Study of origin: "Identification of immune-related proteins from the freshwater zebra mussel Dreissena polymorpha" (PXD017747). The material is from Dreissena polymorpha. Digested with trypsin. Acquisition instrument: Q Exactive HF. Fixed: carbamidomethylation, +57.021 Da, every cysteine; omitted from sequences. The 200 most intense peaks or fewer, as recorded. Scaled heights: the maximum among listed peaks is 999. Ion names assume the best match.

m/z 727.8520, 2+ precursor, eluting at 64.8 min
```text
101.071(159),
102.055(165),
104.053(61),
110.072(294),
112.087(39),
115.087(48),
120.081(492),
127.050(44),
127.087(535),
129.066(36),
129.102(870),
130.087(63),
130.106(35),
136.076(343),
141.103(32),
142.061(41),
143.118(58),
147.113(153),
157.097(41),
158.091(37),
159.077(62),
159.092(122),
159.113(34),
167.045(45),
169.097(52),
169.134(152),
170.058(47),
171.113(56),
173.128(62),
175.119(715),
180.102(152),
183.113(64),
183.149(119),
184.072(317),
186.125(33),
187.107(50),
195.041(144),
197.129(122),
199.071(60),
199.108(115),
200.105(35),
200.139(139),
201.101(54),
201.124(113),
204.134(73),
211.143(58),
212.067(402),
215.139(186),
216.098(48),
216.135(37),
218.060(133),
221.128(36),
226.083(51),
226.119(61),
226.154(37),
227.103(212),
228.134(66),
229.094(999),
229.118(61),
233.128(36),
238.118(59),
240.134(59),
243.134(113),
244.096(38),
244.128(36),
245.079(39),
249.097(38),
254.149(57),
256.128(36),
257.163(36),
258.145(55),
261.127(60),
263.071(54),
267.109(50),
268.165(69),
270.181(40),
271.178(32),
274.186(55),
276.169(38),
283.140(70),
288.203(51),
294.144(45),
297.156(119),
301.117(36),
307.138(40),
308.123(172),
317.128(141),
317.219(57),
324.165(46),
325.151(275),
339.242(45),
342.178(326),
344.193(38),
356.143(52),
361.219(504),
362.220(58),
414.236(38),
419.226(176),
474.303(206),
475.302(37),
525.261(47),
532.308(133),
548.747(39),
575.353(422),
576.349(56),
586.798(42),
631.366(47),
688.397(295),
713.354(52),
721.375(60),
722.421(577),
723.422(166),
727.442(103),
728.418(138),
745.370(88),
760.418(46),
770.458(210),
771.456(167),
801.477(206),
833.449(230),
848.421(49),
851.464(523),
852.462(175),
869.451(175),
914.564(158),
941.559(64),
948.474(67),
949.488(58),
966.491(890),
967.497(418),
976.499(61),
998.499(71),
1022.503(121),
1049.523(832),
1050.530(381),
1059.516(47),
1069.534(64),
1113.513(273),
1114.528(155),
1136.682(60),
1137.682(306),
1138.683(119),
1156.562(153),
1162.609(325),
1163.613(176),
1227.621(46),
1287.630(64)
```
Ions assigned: 229.09 [b2], 966.49 [y8], 1049.52 [y9-64], 175.12 [y1], 722.42 [y6], 851.46 [y7], 361.22 [y3], 120.08 [immonium F], 575.35 [y5], 967.50 [y8 13C], 212.07 [b2-17], 1050.53 [y9-64 13C], 342.18 [b3], 1162.61 [y10-64], 325.15 [b3-17], 833.45 [y7-18], 474.30 [y4], 1163.61 [y10-64 13C], 852.46 [y7 13C], 723.42 [y6 13C], 102.06 [immonium E], 948.47 [y8-18], 104.05 [immonium M], 362.22 [y3 13C], 274.19 [y2], 201.10 [a2], 324.17 [b3-18], 112.09 [immonium R-17], 344.19 [y3-17], 158.09 [y1-17], 257.16 [y2-17]
Best hit: NNLM(+15.99)DEFTISVR [99%]
Mods: oxidation on M4
Monoisotopic mass: 1453.6871 Da
Error: +1.6 ppm
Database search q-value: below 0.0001
Precursor neutral mass: 1453.689 Da